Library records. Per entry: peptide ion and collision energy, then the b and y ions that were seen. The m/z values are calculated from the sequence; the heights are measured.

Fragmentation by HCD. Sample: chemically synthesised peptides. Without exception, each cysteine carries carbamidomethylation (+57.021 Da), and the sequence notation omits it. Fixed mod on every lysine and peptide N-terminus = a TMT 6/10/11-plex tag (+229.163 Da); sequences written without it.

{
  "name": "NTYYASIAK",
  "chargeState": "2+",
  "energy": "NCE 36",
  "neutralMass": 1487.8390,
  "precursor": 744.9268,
  "peakList": [[344.213,75,"b1"],[376.276,83,"y1"],[445.261,75,"b2"],[447.313,100,"y2"],[560.397,32,"y3"],[608.324,88,"b3"],[647.429,77,"y4"],[718.466,82,"y5"],[771.387,77,"b4"],[842.425,61,"b5"],[881.529,75,"y6"],[929.457,78,"b6"],[1042.541,34,"b7"],[1044.593,48,"y7"],[1113.578,28,"b8"],[1145.640,34,"y8"]]
}

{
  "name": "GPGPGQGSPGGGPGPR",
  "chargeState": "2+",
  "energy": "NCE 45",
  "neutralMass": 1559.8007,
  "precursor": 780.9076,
  "peakList": [[175.119,22,"y1"],[272.172,15,"y2"],[287.192,100,"b1"],[329.193,5,"y3"],[347.685,3,"y8(2+)"],[384.244,13,"b2"],[426.246,36,"y4"],[441.266,64,"b3"],[483.267,18,"y5"],[512.252,2,"y12(2+)"],[540.289,13,"y6"],[595.340,18,"b5"],[597.310,10,"y7"],[694.363,64,"y8"],[723.399,22,"b6"],[780.420,19,"b7"],[781.395,21,"y9"],[838.417,30,"y10"],[867.452,20,"b8"],[966.475,7,"y11"],[1021.526,4,"b10"],[1023.497,13,"y12"],[1078.548,6,"b11"],[1120.549,13,"y13"],[1135.569,6,"b12"],[1177.571,9,"y14"],[1232.622,1,"b13"],[1274.624,10,"y15"]]
}

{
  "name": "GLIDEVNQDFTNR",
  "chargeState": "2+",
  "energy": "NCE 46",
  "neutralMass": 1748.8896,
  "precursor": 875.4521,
  "peakList": [[175.119,49,"y1"],[287.192,89,"b1"],[289.162,10,"y2"],[390.210,8,"y3"],[400.276,61,"b2"],[513.360,23,"b3"],[537.278,50,"y4"],[628.387,100,"b4"],[652.305,5,"y5"],[757.429,61,"b5"],[780.363,2,"y6"],[856.498,8,"b6"],[894.406,3,"y7"],[970.541,7,"b7"],[993.475,5,"y8"],[1122.517,6,"y9"],[1213.626,2,"b9"],[1237.544,2,"y10"]]
}

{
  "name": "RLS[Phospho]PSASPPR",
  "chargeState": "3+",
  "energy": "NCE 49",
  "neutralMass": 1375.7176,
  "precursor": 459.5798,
  "peakList": [[175.119,43,"y1"],[185.116,2,"y3(2+)"],[193.639,100,"b1(2+)"],[250.181,5,"b2(2+)"],[272.172,18,"y2"],[333.681,2,"b3(2+)"],[386.271,14,"b1"],[456.257,19,"y4"],[499.355,2,"b2"],[527.294,13,"y5"],[614.326,14,"y6"],[711.378,9,"y7"]]
}

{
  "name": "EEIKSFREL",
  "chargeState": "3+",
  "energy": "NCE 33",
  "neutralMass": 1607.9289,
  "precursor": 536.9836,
  "peakList": [[132.102,19,"y1"],[261.145,5,"y2"],[359.213,24,"b1"],[417.246,5,"y3"],[479.802,100,"b4(2+)"],[488.255,44,"b2"],[504.806,20,"y6(2+)"],[523.318,100,"b5(2+)"],[561.348,74,"y7(2+)"],[564.314,6,"y4"],[596.853,54,"b6(2+)"],[601.339,7,"b3"],[625.869,37,"y8(2+)"],[651.346,7,"y5"]]
}

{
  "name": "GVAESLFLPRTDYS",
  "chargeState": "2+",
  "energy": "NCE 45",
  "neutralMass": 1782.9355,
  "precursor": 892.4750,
  "peakList": [[269.113,8,"y2"],[287.192,100,"b1"],[386.260,62,"b2"],[457.297,40,"b3"],[586.340,67,"b4"],[673.372,98,"b5"],[738.342,11,"y6"],[786.456,49,"b6"],[851.426,3,"y7"],[933.524,21,"b7"],[998.494,2,"y8"],[1046.608,2,"b8"],[1111.578,1,"y9"],[1198.610,3,"y10"]]
}

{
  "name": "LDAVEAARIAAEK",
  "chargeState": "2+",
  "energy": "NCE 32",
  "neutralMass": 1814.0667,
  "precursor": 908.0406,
  "peakList": [[343.254,15,"b1"],[376.276,47,"y1"],[458.281,31,"b2"],[494.311,3,"y7(2+)"],[505.318,7,"y2"],[528.306,2,"b8(2+)"],[529.318,10,"b3"],[529.830,15,"y8(2+)"],[576.355,7,"y3"],[628.387,10,"b4"],[647.393,9,"y4"],[679.404,100,"y11(2+)"],[720.406,15,"b12(2+)"],[736.917,5,"y12(2+)"],[757.429,17,"b5"],[760.477,8,"y5"],[828.466,6,"b6"],[916.578,4,"y6"],[1058.652,11,"y8"],[1187.695,6,"y9"],[1239.726,4,"b10"],[1286.763,3,"y10"],[1357.800,10,"y11"],[1439.806,5,"b12"],[1472.827,5,"y12"]]
}

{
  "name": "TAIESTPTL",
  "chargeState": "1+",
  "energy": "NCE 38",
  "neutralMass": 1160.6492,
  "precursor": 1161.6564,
  "peakList": [[233.150,5,"y2"],[330.202,10,"y3"],[331.218,45,"b1"],[402.255,100,"b2"],[515.339,54,"b3"],[644.382,70,"b4"],[731.414,45,"b5"],[832.461,12,"b6"],[1030.562,1,"b8"]]
}